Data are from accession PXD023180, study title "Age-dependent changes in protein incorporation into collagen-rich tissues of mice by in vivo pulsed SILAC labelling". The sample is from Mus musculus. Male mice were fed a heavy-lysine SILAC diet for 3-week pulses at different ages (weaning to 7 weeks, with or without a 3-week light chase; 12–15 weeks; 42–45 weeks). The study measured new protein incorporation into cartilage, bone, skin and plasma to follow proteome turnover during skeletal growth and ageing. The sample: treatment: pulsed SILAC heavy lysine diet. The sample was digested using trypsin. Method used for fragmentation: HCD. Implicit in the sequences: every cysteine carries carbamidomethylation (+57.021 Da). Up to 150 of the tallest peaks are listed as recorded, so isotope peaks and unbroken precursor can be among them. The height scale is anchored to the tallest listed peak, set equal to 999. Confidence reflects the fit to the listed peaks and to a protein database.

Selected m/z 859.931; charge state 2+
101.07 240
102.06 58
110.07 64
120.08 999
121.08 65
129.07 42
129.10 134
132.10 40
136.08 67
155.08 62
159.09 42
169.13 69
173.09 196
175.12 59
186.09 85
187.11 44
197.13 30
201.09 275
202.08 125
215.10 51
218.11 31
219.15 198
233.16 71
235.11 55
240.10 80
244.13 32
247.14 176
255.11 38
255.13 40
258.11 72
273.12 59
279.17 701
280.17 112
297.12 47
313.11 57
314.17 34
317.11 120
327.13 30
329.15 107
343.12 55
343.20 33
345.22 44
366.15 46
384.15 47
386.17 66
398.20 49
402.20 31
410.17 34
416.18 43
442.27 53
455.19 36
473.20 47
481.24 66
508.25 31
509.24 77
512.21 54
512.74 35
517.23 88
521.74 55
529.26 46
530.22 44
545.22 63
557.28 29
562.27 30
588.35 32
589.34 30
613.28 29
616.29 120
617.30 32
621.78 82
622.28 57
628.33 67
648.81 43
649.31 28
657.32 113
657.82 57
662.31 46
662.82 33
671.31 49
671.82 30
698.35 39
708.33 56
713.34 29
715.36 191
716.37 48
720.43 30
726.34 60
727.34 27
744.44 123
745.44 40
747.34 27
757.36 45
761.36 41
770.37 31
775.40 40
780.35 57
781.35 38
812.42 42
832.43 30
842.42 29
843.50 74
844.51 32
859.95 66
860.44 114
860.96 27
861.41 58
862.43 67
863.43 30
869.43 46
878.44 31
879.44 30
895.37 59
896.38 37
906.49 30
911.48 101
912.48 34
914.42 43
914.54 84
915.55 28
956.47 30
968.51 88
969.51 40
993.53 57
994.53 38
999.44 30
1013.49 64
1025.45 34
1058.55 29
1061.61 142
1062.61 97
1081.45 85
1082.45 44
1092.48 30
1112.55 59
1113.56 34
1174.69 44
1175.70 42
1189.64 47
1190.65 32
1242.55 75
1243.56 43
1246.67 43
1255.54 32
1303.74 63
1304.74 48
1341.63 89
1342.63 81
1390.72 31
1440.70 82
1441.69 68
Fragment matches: Imm-Q (101.07), Imm-E (102.06), Imm-F (120.08), Imm-F iso1 (121.08), y1 (132.10), a2 (173.09), b2 (201.09), int. GSG (202.08), int. VSG (244.13), int. QGS-H2O (255.11), int. QGS (273.12), y2 (279.17), y2 iso1 (280.17), int. DVV (314.17), b3 (329.15), int. KDV (343.20), b4 (386.17), int. SGEK (402.20), int. KDVV (442.27), b5-H2O (455.19), b5 (473.20), b6-H2O (512.21), b6 (530.22), b13++ (621.78), b13++ iso1 (622.28), b14-H2O++ (662.31), b14-H2O++ iso1 (662.82), b14++ (671.31), b14++ iso1 (671.82), a8 (698.35), b8-H2O (708.33), y6 (720.43), b8 (726.34), b8 iso1 (727.34), y8 (906.49), y9 (993.53), y9 iso1 (994.53), b11 (999.44), y11 (1189.64), y11 iso1 (1190.65), b13 (1242.55), b13 iso1 (1243.56), y12 (1246.67), b14 (1341.63), b14 iso1 (1342.63), y14 (1390.72), b15 (1440.70), b15 iso1 (1441.69)
Match: AEQGSGPVSGEKDVVFL [confident, 99%]
Molecular formula: C75H119N19O27
Theoretical neutral mass: 1717.8523 Da
Explained intensity: 44%
Bonds covered: 12 of 16
Protein match: Collagen alpha-3(VI) chain (Col6a3, E9PWQ3)
Residues: 1014-1030
Organism: Mus musculus
Precursor neutral mass: 1717.847 Da
Order not fixed by the main ion series: A1-E2, P7-V8, G10-E11, K12-D13